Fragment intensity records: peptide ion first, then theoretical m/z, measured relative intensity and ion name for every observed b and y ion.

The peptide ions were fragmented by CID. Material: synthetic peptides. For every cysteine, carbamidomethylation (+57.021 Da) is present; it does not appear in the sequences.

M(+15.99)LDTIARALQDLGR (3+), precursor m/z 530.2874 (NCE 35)
> 261.127 ... 14 [b2]
> 345.224 ... 16 [y3]
> 376.154 ... 10 [b3]
> 409.215 ... 4 [b7 2+]
> 444.734 ... 16 [b8 2+]
> 460.251 ... 12 [y4]
> 464.770 ... 12 [y8 2+]
> 477.201 ... 6 [b4]
> 501.276 ... 65 [b9 2+]
> 556.830 ... 33 [y10 2+]
> 565.305 ... 4 [b10 2+]
> 588.310 ... 27 [y5]
> 590.285 ... 6 [b5]
> 607.354 ... 37 [y11 2+]
> 622.819 ... 6 [b11 2+]
> 664.868 ... 100 [y12 2+]
> 701.394 ... 2 [y6]
> 721.410 ... 22 [y13 2+]
> 772.431 ... 2 [y7]
> 888.461 ... 4 [b8]

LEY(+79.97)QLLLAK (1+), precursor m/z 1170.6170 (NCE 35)
> 331.234 ... 1 [y3]
> 444.318 ... 10 [y4]
> 486.164 ... 49 [b3]
> 557.402 ... 17 [y5]
> 614.222 ... 35 [b4]
> 685.461 ... 15 [y6]
> 727.306 ... 61 [b5]
> 840.390 ... 100 [b6]
> 928.490 ... 53 [y7]
> 953.474 ... 71 [b7]
> 1024.511 ... 83 [b8]
> 1057.533 ... 4 [y8]

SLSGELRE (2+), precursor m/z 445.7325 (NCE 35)
> 148.060 ... 3 [y1]
> 201.123 ... 32 [b2]
> 288.155 ... 7 [b3]
> 304.162 ... 4 [y2]
> 345.674 ... 13 [y6 2+]
> 372.206 ... 5 [b7 2+]
> 402.217 ... 2 [y7 2+]
> 417.246 ... 9 [y3]
> 474.219 ... 3 [b5]
> 546.288 ... 3 [y4]
> 587.304 ... 2 [b6]
> 603.310 ... 14 [y5]
> 690.342 ... 100 [y6]
> 743.405 ... 9 [b7]

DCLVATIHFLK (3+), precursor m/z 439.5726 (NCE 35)
> 147.113 ... 3 [y1]
> 260.197 ... 3 [y2]
> 276.065 ... 30 [b2]
> 329.208 ... 2 [y5 2+]
> 379.732 ... 7 [y6 2+]
> 389.149 ... 8 [b3]
> 407.265 ... 4 [y3]
> 415.250 ... 36 [y7 2+]
> 455.726 ... 9 [b8 2+]
> 464.784 ... 70 [y8 2+]
> 488.217 ... 5 [b4]
> 521.326 ... 100 [y9 2+]
> 529.260 ... 2 [b9 2+]
> 544.324 ... 5 [y4]
> 559.254 ... 1 [b5]
> 601.342 ... 4 [y10 2+]
> 657.408 ... 2 [y5]
> 758.456 ... 3 [y6]
> 829.493 ... 6 [y7]

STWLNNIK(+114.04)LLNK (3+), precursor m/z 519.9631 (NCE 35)
> 187.624 ... 2 [y3 2+]
> 189.087 ... 9 [b2]
> 261.156 ... 6 [y2]
> 365.235 ... 6 [y5 2+]
> 374.240 ... 6 [y3]
> 375.166 ... 5 [b3]
> 421.777 ... 5 [y6 2+]
> 478.798 ... 5 [y7 2+]
> 487.324 ... 15 [y4]
> 488.250 ... 9 [b4]
> 536.283 ... 15 [b8 2+]
> 592.362 ... 34 [y9 2+]
> 602.293 ... 2 [b5]
> 649.367 ... 6 [b10 2+]
> 685.401 ... 100 [y10 2+]
> 706.388 ... 2 [b11 2+]
> 716.336 ... 4 [b6]
> 729.462 ... 14 [y5]
> 735.925 ... 3 [y11 2+]
> 829.420 ... 3 [b7]
> 842.546 ... 1 [y6]

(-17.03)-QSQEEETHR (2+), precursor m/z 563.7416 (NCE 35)
> 175.119 ... 13 [y1]
> 199.071 ... 1 [b2]
> 312.178 ... 25 [y2]
> 327.130 ... 26 [b3]
> 336.159 ... 1 [y5 2+]
> 400.680 ... 19 [y6 2+]
> 413.226 ... 74 [y3]
> 456.173 ... 48 [b4]
> 464.710 ... 13 [y7 2+]
> 508.226 ... 7 [y8 2+]
> 542.268 ... 100 [y4]
> 585.215 ... 15 [b5]
> 671.311 ... 57 [y5]
> 714.258 ... 9 [b6]
> 800.353 ... 32 [y6]
> 815.305 ... 7 [b7]
> 952.364 ... 6 [b8]

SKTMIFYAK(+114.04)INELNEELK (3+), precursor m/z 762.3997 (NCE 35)
> 216.134 ... 3 [b2]
> 260.197 ... 9 [y2]
> 281.157 ... 2 [b5 2+]
> 317.182 ... 4 [b3]
> 354.691 ... 3 [b6 2+]
> 373.208 ... 7 [y6 2+]
> 389.239 ... 10 [y3]
> 436.223 ... 2 [b7 2+]
> 437.729 ... 1 [y7 2+]
> 448.222 ... 25 [b4]
> 471.741 ... 4 [b8 2+]
> 494.751 ... 3 [y8 2+]
> 518.282 ... 8 [y4]
> 551.293 ... 7 [y9 2+]
> 561.307 ... 32 [b5]
> 592.810 ... 12 [b9 2+]
> 632.325 ... 43 [y5]
> 649.352 ... 33 [b10 2+]
> 672.362 ... 29 [y10 2+]
> 706.374 ... 28 [b11 2+]
> 707.880 ... 25 [y11 2+]
> 708.375 ... 58 [b6]
> 745.409 ... 82 [y6]
> 770.895 ... 2 [b12 2+]
> 789.412 ... 35 [y12 2+]
> 827.437 ... 8 [b13 2+]
> 862.946 ... 42 [y13 2+]
> 871.438 ... 25 [b7]
> 874.452 ... 43 [y7]
> 884.459 ... 6 [b14 2+]
> 919.488 ... 35 [y14 2+]
> 942.475 ... 24 [b8]
> 948.980 ... 16 [b15 2+]
> 985.009 ... 40 [y15 2+]
> 988.495 ... 100 [y8]
> 1013.501 ... 26 [b16 2+]
> 1035.532 ... 75 [y16 2+]
> 1070.043 ... 16 [b17 2+]
> 1099.580 ... 17 [y17 2+]
> 1101.579 ... 38 [y9]
> 1184.613 ... 7 [b9]
> 1297.697 ... 3 [b10]
> 1343.717 ... 6 [y10]
> 1414.754 ... 3 [y11]
> 1577.817 ... 1 [y12]

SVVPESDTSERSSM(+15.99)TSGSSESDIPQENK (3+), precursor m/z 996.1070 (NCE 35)
> 599.304 ... 1 [b6]
> 615.310 ... 53 [y5]
> 617.283 ... 3 [y11 2+]
> 714.330 ... 3 [b7]
> 728.394 ... 8 [y6]
> 739.834 ... 1 [y14 2+]
> 805.354 ... 3 [b15 2+]
> 813.352 ... 3 [y15 2+]
> 815.378 ... 3 [b8]
> 843.421 ... 5 [y7]
> 848.870 ... 5 [b16 2+]
> 856.868 ... 1 [y16 2+]
> 877.381 ... 3 [b17 2+]
> 900.384 ... 5 [y17 2+]
> 902.410 ... 9 [b9]
> 920.897 ... 7 [b18 2+]
> 930.453 ... 14 [y8]
> 964.413 ... 12 [b19 2+]
> 978.434 ... 28 [y18 2+]
> 1028.934 ... 4 [b20 2+]
> 1042.955 ... 3 [y19 2+]
> 1059.495 ... 7 [y9]
> 1072.450 ... 4 [b21 2+]
> 1086.471 ... 1 [y20 2+]
> 1129.964 ... 9 [b22 2+]
> 1136.995 ... 4 [y21 2+]
> 1146.527 ... 5 [y10]
> 1186.506 ... 89 [b23 2+]
> 1187.554 ... 24 [b11]
> 1194.509 ... 3 [y22 2+]
> 1233.559 ... 3 [y11]
> 1238.025 ... 5 [y23 2+]
> 1274.586 ... 3 [b12]
> 1290.581 ... 5 [y12]
> 1299.061 ... 4 [b25 2+]
> 1302.546 ... 3 [y24 2+]
> 1351.073 ... 100 [y25 2+]
> 1361.618 ... 1 [b13]
> 1363.583 ... 7 [b26 2+]
> 1377.613 ... 1 [y13]
> 1400.607 ... 12 [y26 2+]
> 1420.604 ... 3 [b27 2+]